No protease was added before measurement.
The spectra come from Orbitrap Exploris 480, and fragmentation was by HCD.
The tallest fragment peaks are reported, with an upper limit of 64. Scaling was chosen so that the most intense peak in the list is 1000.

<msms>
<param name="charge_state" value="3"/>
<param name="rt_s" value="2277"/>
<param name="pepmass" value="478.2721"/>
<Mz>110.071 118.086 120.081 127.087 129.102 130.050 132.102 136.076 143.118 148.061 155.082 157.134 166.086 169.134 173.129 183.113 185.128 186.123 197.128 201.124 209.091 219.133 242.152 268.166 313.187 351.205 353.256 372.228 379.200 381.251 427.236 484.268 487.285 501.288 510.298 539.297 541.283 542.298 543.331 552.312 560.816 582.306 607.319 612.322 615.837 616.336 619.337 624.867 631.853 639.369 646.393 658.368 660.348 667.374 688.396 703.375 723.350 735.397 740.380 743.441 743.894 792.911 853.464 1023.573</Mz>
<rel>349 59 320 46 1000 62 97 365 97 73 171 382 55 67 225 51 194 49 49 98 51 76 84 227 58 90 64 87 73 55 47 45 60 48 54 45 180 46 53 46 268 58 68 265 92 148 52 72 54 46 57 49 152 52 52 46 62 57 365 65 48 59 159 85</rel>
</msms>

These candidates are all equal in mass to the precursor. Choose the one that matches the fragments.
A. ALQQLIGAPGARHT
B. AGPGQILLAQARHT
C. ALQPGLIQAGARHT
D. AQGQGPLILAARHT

Pick C, ALQPGLIQAGARHT. A count of matched b and y ions gives 5 for A, 2 for B, 10 for C and 1 for D.

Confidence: near certain, 99%
Annotation: 157.134 a_2, 740.380 y_7, 110.071 imm H, 560.816 y_11^2+, 612.322 y_6, 268.166 PGL internal, 185.128 b_2, 541.283 y_5, 853.464 y_8, 616.336 y_12-17^2+, 615.837 y_12-18^2+, 1023.573 y_10, 723.350 y_7-17, 313.187 b_3, 381.251 PGLI internal, 427.236 y_8^2+, 484.268 y_4